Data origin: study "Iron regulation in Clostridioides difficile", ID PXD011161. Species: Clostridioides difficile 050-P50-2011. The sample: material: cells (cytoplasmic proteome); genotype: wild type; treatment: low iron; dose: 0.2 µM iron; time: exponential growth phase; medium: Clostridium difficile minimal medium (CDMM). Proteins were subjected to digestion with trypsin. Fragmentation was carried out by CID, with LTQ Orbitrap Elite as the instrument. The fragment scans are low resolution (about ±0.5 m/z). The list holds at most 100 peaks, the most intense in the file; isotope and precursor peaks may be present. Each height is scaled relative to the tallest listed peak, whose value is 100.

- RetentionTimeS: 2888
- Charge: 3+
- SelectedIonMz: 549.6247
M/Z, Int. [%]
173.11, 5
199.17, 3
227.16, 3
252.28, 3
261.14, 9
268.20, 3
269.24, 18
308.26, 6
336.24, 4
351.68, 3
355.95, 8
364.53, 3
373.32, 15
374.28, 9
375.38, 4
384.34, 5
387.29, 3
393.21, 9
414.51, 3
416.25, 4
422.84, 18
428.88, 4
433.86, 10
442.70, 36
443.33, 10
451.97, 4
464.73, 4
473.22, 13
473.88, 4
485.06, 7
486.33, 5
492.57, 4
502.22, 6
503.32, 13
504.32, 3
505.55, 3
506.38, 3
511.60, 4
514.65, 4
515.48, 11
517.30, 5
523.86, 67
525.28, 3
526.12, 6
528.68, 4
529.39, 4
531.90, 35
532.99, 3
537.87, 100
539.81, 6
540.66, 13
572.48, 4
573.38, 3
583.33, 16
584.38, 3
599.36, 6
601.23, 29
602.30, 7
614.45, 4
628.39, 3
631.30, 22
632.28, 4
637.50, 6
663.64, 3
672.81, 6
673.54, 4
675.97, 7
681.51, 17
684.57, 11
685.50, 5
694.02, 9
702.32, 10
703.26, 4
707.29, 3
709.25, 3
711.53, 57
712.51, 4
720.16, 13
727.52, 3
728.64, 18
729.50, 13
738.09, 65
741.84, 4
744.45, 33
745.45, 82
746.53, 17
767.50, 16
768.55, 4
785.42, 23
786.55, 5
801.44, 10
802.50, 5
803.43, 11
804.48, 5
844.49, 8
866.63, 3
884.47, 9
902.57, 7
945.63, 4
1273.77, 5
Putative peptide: ATLTDVTTVNQEINK, probability 0.99
Modified residues: none | Calculated monoisotopic mass: 1645.8523 Da | Precursor mass error: -0.0 ppm | Share of listed intensity explained: 49% | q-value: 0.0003 | Order not shown by the fragments: A1-T2, N14-K15
Labelled peaks: 173.11 (b2) | 261.14 (y2) | 268.20 (b3-H2O) | 373.32 (y6(2+)) | 387.29 (b4) | 393.21 (b8-H2O(2+)) | 422.84 (y7(2+)) | 442.70 (b9-H2O(2+)) | 473.22 (y8(2+)) | 502.22 (b5) | 503.32 (y4) | 504.32 (y4 iso1) | 523.86 (y9(2+)) | 583.33 (b6-H2O) | 584.38 (b6-H2O iso1) | 601.23 (b6) | 602.30 (b6 iso1) | 631.30 (y5) | 632.28 (y5 iso1) | 681.51 (y12(2+)) | 694.02 (b13(2+)) | 702.32 (b7) | 703.26 (b7 iso1) | 738.09 (y13(2+)) | 745.45 (y6) | 746.53 (y6 iso1) | 785.42 (b8-H2O) | 786.55 (b8-H2O iso1) | 803.43 (b8) | 804.48 (b8 iso1) | 844.49 (y7) | 884.47 (b9-H2O) | 902.57 (b9) | 945.63 (y8) | 1273.77 (b12)